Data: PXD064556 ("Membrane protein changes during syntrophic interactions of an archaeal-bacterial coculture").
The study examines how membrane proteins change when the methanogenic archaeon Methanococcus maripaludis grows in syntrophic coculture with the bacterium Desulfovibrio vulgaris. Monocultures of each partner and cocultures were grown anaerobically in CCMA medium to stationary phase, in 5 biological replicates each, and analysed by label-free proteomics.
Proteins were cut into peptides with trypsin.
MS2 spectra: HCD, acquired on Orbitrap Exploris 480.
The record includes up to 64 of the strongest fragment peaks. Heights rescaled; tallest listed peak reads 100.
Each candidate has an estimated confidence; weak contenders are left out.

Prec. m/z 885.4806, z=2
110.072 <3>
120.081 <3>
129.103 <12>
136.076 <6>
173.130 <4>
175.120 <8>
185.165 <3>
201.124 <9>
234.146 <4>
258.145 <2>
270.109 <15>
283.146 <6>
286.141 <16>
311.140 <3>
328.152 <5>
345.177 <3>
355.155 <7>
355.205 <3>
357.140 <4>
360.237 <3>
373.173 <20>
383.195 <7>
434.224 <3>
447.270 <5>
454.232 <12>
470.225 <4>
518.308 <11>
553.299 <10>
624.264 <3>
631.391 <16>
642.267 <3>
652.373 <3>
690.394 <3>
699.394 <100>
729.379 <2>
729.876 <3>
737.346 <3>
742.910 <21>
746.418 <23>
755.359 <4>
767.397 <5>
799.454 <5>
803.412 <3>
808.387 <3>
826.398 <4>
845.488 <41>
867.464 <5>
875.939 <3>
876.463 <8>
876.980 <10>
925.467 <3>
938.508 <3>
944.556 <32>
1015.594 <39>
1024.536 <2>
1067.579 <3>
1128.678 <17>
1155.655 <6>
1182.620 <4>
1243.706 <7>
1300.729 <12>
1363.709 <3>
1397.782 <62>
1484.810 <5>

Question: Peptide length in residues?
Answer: The peptide is 18 residues long.

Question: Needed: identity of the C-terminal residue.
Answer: Arginine, i.e. R.

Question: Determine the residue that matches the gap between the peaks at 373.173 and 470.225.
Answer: Gap: 97.052 | Match: proline (P) | Residue mass: 97.053

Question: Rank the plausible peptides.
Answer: GDLSPGDLAVVDIASGKR
Confidence in the match: 99%
Not ruled out: nothing close

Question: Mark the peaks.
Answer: LS-CO internal at 173.130, y(1) at 175.120, LS internal at 201.124, a(3) at 258.145, PGD internal at 270.109, b(3) at 286.141, a(4) at 345.177, SPGD internal at 357.140, y(3) at 360.237, b(4) at 373.173, PGDL internal at 383.195, y(4) at 447.270, PGDLA internal at 454.232, b(5) at 470.225, y(5) at 518.308, PGDLAV internal at 553.299, b(7)-H2O at 624.264, y(6) at 631.391, y(14)-H2O(2+) at 690.394, y(14)(2+) at 699.394, b(8)-H2O at 737.346, y(15)(2+) at 742.910, y(7) at 746.418, b(8) at 755.359, y(16)(2+) at 799.454, b(9)-H2O at 808.387, b(9) at 826.398, y(8) at 845.488, b(10) at 925.467, y(9) at 944.556, y(10) at 1015.594, b(11) at 1024.536, y(11) at 1128.678, y(12) at 1243.706, y(13) at 1300.729, y(14) at 1397.782, y(15) at 1484.810

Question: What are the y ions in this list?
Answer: y1, y3, y4, y5, y6, y7, y8, y9, y10, y11, y12, y13, y14, y15 and y16.

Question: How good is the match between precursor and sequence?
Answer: Since the calculated m/z is 885.4732, the error works out to +8.3 ppm.

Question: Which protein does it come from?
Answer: TsaA-like domain-containing protein (DVU_0158, Q72FQ5, Nitratidesulfovibrio vulgaris), residues 192 to 209.

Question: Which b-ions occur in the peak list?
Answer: b3, b4, b5, b8, b9, b10 and b11.